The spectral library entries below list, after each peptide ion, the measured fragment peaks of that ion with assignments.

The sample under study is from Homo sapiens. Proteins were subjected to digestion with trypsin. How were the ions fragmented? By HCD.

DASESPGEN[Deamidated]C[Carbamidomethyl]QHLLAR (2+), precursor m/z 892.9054
moz=110.072, rel=0.03, id=imm H; moz=129.103, rel=0.06; moz=141.066, rel=0.03; moz=155.082, rel=0.04, id=internal-PG; moz=159.077, rel=0.16, id=a2; moz=175.120, rel=0.28, id=y1
moz=187.073, rel=0.21, id=b2; moz=199.073, rel=0.18, id=internal-SE-H2O; moz=217.083, rel=0.17, id=internal-SE; moz=246.157, rel=0.22, id=y2; moz=256.094, rel=0.19, id=b3-H2O; moz=270.109, rel=0.04
moz=274.104, rel=0.16, id=b3; moz=284.125, rel=0.07, id=internal-PGE; moz=286.105, rel=0.08, id=internal-SES-H2O; moz=298.104, rel=0.07; moz=304.116, rel=0.21, id=internal-SES; moz=357.142, rel=0.05
moz=359.242, rel=0.27, id=y3; moz=385.137, rel=0.20, id=b4-H2O; moz=399.153, rel=0.07, id=internal-PGEN[Deamidated]; moz=403.150, rel=0.08, id=b4; moz=427.147, rel=0.04; moz=445.162, rel=0.04
moz=454.160, rel=0.03; moz=472.171, rel=0.12, id=b5-H2O; moz=472.326, rel=0.16, id=y4; moz=490.180, rel=0.10, id=b5; moz=506.756, rel=0.04, id=y8++; moz=571.272, rel=0.04, id=y9++
moz=599.792, rel=0.09, id=y10++; moz=609.386, rel=0.15, id=y5; moz=639.307, rel=0.04, id=y11-H2O++; moz=639.805, rel=0.11, id=y11-NH3++; moz=648.315, rel=0.91, id=y11++; moz=648.817, rel=1.00, id=y11++ M+1
moz=650.363, rel=0.04; moz=651.367, rel=0.05; moz=683.330, rel=0.06; moz=688.357, rel=0.04; moz=691.831, rel=0.35, id=y12++; moz=692.333, rel=0.45, id=y12++ M+1
moz=737.445, rel=0.04, id=y6; moz=738.431, rel=0.03; moz=747.339, rel=0.04; moz=747.846, rel=0.08, id=y13-NH3++; moz=756.851, rel=0.04; moz=799.871, rel=0.07, id=y14++
moz=800.373, rel=0.10, id=y14++ M+1; moz=835.887, rel=0.06; moz=875.386, rel=0.06; moz=883.897, rel=0.06, id=parent-H2O++; moz=884.396, rel=0.18, id=parent-NH3++; moz=897.472, rel=0.10, id=y7
moz=899.459, rel=0.05; moz=1012.509, rel=0.16, id=y8; moz=1141.543, rel=0.06, id=y9; moz=1198.571, rel=0.11, id=y10; moz=1295.626, rel=0.48, id=y11; moz=1296.625, rel=0.49, id=y11 M+1
moz=1298.615, rel=0.04; moz=1382.659, rel=0.08, id=y12; moz=1383.659, rel=0.12, id=y12 M+1; moz=1384.643, rel=0.05
Estimated confidence: fairly confident, 85%
Not ruled out: DASESPGENC[Carbamidomethyl]Q[Deamidated]HLLAR (doubtful, 10%)

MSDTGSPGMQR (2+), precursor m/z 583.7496
moz=129.102, rel=0.04; moz=146.063, rel=0.14; moz=175.119, rel=0.08, id=y1; moz=191.085, rel=0.24, id=a2; moz=196.965, rel=0.02; moz=201.068, rel=0.04, id=b2-H2O
moz=213.992, rel=0.05; moz=217.081, rel=0.10, id=internal-DT; moz=219.079, rel=0.17, id=b2; moz=232.002, rel=0.04; moz=255.019, rel=0.13; moz=256.002, rel=0.17
moz=265.998, rel=0.04; moz=273.028, rel=0.06; moz=274.012, rel=0.23; moz=279.018, rel=0.07; moz=284.008, rel=0.64; moz=286.102, rel=0.04, id=internal-SDT-H2O
moz=294.649, rel=0.06, id=y5++; moz=297.029, rel=0.20; moz=298.013, rel=0.04; moz=303.177, rel=0.04, id=y2; moz=304.114, rel=0.06, id=internal-SDT; moz=315.039, rel=0.93
moz=316.095, rel=0.10, id=b3-H2O; moz=334.106, rel=0.13, id=b3; moz=343.124, rel=0.05; moz=361.133, rel=0.04, id=internal-SDTG; moz=408.194, rel=0.02, id=y8-H2O++; moz=412.143, rel=0.02
moz=417.196, rel=0.02, id=y8++; moz=430.152, rel=0.04; moz=435.153, rel=0.07, id=b4; moz=453.976, rel=0.06; moz=455.966, rel=0.10; moz=465.708, rel=0.06, id=y9-H2O++
moz=465.963, rel=0.08; moz=471.987, rel=0.32; moz=479.967, rel=0.12; moz=486.997, rel=0.02; moz=491.237, rel=0.07, id=y4; moz=496.992, rel=0.38
moz=497.979, rel=0.08; moz=506.973, rel=0.02; moz=507.969, rel=0.15; moz=509.222, rel=0.06, id=y10-H2O++; moz=509.990, rel=0.05; moz=520.995, rel=0.11
moz=539.004, rel=0.05; moz=561.197, rel=0.04, id=b6-H2O; moz=565.739, rel=0.02; moz=571.263, rel=0.08, id=y5-NH3; moz=574.744, rel=0.02, id=parent-H2O++; moz=579.206, rel=0.05, id=b6
moz=588.291, rel=1.00, id=y5; moz=675.323, rel=0.26, id=y6; moz=714.341, rel=0.03; moz=732.343, rel=0.71, id=y7; moz=815.379, rel=0.02, id=y8-H2O; moz=833.390, rel=0.46, id=y8
moz=930.409, rel=0.06, id=y9-H2O; moz=948.419, rel=0.50, id=y9; moz=1017.447, rel=0.07, id=y10-H2O; moz=1035.449, rel=0.40, id=y10
Estimated confidence: confident, 99%

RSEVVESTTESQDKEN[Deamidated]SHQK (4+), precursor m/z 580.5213
moz=171.076, rel=0.02; moz=172.116, rel=0.03; moz=175.119, rel=0.02; moz=185.091, rel=0.02; moz=199.072, rel=0.02; moz=225.097, rel=0.04, id=internal-SH
moz=239.113, rel=0.11; moz=257.160, rel=0.05, id=y2-H2O; moz=258.145, rel=0.05, id=y2-NH3; moz=264.097, rel=0.02; moz=275.171, rel=0.04, id=y2; moz=286.162, rel=0.07, id=b5++
moz=299.141, rel=0.03; moz=312.049, rel=0.02; moz=346.458, rel=0.02; moz=350.687, rel=0.02, id=b6++; moz=352.191, rel=0.03; moz=373.181, rel=0.35, id=b3
moz=378.176, rel=0.13; moz=383.153, rel=0.05; moz=439.353, rel=0.03; moz=444.254, rel=0.12, id=a4; moz=472.250, rel=1.00, id=b4; moz=485.716, rel=0.12
moz=499.263, rel=0.12, id=y4; moz=528.567, rel=0.04; moz=543.323, rel=0.11, id=a5; moz=545.224, rel=0.12; moz=565.583, rel=0.05; moz=571.319, rel=0.66, id=b5
moz=571.515, rel=0.07; moz=571.760, rel=0.06; moz=572.017, rel=0.11; moz=572.235, rel=0.11; moz=572.775, rel=0.04; moz=573.222, rel=0.04
moz=582.212, rel=0.05; moz=582.289, rel=0.12; moz=601.276, rel=0.15, id=y10++; moz=614.284, rel=0.05, id=y5; moz=643.777, rel=0.03; moz=660.386, rel=0.04
moz=665.796, rel=0.14, id=y11++; moz=666.297, rel=0.15, id=y11++ M+1; moz=672.360, rel=0.05; moz=700.362, rel=0.37, id=b6; moz=707.319, rel=0.04, id=y12-H2O++; moz=716.319, rel=0.32, id=y12++
moz=766.843, rel=0.20, id=y13++; moz=768.354, rel=0.05; moz=769.376, rel=0.15, id=b7-H2O; moz=783.836, rel=0.04; moz=784.335, rel=0.06; moz=787.396, rel=0.06, id=b7
moz=793.335, rel=0.05; moz=810.353, rel=0.35, id=y14++; moz=815.360, rel=0.04; moz=857.363, rel=0.04; moz=865.878, rel=0.10, id=y15-H2O++; moz=866.372, rel=0.15, id=y15-NH3++
moz=871.437, rel=0.06, id=y7; moz=874.882, rel=0.16, id=y15++; moz=875.380, rel=0.19, id=y15++ M+1; moz=986.462, rel=0.05, id=y8
Estimated confidence: confident, 99%